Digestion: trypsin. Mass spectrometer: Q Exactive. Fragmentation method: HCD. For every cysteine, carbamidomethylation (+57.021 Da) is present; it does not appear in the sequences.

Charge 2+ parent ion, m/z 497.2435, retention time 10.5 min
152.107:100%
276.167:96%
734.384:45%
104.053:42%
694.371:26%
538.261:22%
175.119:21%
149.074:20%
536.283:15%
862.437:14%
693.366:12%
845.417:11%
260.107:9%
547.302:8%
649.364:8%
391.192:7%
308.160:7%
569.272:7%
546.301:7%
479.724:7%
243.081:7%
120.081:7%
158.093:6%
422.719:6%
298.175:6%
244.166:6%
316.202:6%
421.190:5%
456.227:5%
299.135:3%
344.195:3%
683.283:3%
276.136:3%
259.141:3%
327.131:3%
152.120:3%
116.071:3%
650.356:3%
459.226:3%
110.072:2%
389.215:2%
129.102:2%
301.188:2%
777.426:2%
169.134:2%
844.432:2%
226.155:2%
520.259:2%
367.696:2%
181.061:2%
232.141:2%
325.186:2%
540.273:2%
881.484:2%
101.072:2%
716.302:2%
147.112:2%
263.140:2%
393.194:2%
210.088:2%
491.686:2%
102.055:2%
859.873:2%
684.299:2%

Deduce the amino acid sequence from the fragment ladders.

Neutral precursor mass: 992.472 Da, from m/z 497.2435 at charge 2+.

y ions read from the C-terminal end; the starting point is water plus a proton (19.018):
y1 175.119: +156.101 = R
y2 276.167: +101.048 = T
y3 391.192: +115.025 = D
y4 538.261: +147.069 = F
y(n) 734.384: +196.123 = tentatively P + V, order unknown
y(n) 862.437: +128.053 = Q
Delta (MH+ - last y): 131.04 = M

The b ladder begins at 1.007 (a proton) and is read from the N-terminus:
b2 260.107: +259.100 = tentatively C(+57.02) + V, or M + Q, order unknown
b(n) 456.227: +196.120 = tentatively P + V, order unknown

These steps get as far as MQ[gap 196.120]FDTR, leaving the gaps open.

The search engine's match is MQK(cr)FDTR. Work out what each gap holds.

The gap of 196.120 is K(cr), calculated 196.121.
Its calculated mass is 992.475 Da, and the precursor gives 992.472.

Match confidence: very strong
Peak identities: y1+ at 175.119, y2+ at 276.167, y3+ at 391.192, y4+ at 538.261, y5+ at 734.384, y5++ at 367.696, y6+ at 862.437, b2+ at 260.107, b3+ at 456.227, y1-NH3+ at 158.093, y2-NH3+ at 259.141, y4-H2O+ at 520.259, y6-H2O+ at 844.432, y6-NH3+ at 845.417, y6-H2O++ at 422.719, b2-NH3+ at 243.081, K(cr)F-CO internal at 316.202, QK(cr) internal at 325.186, K(cr)F internal at 344.195, K(cr)FD internal at 459.226, imm Q at 101.072, imm M at 104.053, imm F at 120.081